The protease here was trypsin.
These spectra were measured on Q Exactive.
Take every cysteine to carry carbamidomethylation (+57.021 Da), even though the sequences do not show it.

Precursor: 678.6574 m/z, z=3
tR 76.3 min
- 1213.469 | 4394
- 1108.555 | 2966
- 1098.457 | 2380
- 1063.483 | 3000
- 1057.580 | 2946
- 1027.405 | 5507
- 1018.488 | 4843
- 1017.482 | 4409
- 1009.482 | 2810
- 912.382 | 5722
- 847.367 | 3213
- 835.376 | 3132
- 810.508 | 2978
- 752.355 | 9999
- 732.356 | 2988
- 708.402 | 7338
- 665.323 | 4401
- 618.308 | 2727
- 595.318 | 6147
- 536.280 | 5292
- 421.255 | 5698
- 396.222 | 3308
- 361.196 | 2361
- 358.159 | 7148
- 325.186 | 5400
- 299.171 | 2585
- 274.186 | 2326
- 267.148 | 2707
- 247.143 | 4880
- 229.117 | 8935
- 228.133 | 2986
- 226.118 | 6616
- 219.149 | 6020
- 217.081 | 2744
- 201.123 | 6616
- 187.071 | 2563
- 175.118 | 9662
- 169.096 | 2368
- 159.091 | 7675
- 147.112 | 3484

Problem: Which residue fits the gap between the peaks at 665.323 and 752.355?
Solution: Difference 87.032, in line with serine (S) (residue mass 87.032).

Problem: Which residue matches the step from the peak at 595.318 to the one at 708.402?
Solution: Gap: 113.084 | Match: leucine or isoleucine (L/I) | Residue mass: 113.084

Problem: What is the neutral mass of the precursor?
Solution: M = (m/z − 1.00728) × 3 = 2032.950 Da.

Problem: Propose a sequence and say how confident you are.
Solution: APQVAGALLDADCSEDFVR 0.99

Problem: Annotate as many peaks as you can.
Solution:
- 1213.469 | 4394 [y(10)]
- 1108.555 | 2966 [unassigned]
- 1098.457 | 2380 [y(9)]
- 1063.483 | 3000 [unassigned]
- 1057.580 | 2946 [unassigned]
- 1027.405 | 5507 [y(8)]
- 1018.488 | 4843 [unassigned]
- 1017.482 | 4409 [p++]
- 1009.482 | 2810 [unassigned]
- 912.382 | 5722 [y(7)]
- 847.367 | 3213 [unassigned]
- 835.376 | 3132 [unassigned]
- 810.508 | 2978 [unassigned]
- 752.355 | 9999 [y(6)]
- 732.356 | 2988 [unassigned]
- 708.402 | 7338 [b(8)]
- 665.323 | 4401 [y(5)]
- 618.308 | 2727 [unassigned]
- 595.318 | 6147 [b(7)]
- 536.280 | 5292 [y(4)]
- 421.255 | 5698 [y(3)]
- 396.222 | 3308 [b(4)]
- 361.196 | 2361 [unassigned]
- 358.159 | 7148 [unassigned]
- 325.186 | 5400 [PQV internal]
- 299.171 | 2585 [QVA internal]
- 274.186 | 2326 [y(2)]
- 267.148 | 2707 [unassigned]
- 247.143 | 4880 [FV internal]
- 229.117 | 8935 [LD internal]
- 228.133 | 2986 [QV internal]
- 226.118 | 6616 [PQ internal]
- 219.149 | 6020 [FV-CO internal]
- 217.081 | 2744 [SE internal]
- 201.123 | 6616 [LD-CO internal]
- 187.071 | 2563 [DA internal]
- 175.118 | 9662 [y(1)]
- 169.096 | 2368 [b(2)]
- 159.091 | 7675 [unassigned]
- 147.112 | 3484 [unassigned]